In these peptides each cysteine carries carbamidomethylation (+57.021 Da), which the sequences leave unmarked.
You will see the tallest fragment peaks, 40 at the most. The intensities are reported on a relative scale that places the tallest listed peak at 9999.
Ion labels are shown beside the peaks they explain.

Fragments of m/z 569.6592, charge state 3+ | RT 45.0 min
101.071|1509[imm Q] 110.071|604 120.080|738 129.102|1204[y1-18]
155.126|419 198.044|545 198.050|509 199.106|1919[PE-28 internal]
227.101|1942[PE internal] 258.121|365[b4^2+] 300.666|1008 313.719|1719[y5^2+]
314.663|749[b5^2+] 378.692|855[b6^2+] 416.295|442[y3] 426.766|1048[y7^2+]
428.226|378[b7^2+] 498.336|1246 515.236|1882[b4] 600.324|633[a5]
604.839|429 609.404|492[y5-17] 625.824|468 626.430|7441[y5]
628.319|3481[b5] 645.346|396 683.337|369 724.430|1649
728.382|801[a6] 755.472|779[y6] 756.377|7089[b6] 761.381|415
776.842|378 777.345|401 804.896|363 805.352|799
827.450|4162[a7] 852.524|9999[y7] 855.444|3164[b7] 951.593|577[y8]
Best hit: RPCTIQVPEPILRK [99%]
Modified residues: only the fixed ones
Calculated mass: 1705.9661 Da
Precursor error: -6.1 ppm
Organism: Homo sapiens
Precursor neutral mass: 1705.956 Da
Order not shown by the fragments: R1-T4, P10-I11, L12-K14

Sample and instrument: The sample material stems from Homo sapiens. The proteins underwent trypsin digestion. Acquired with HCD fragmentation.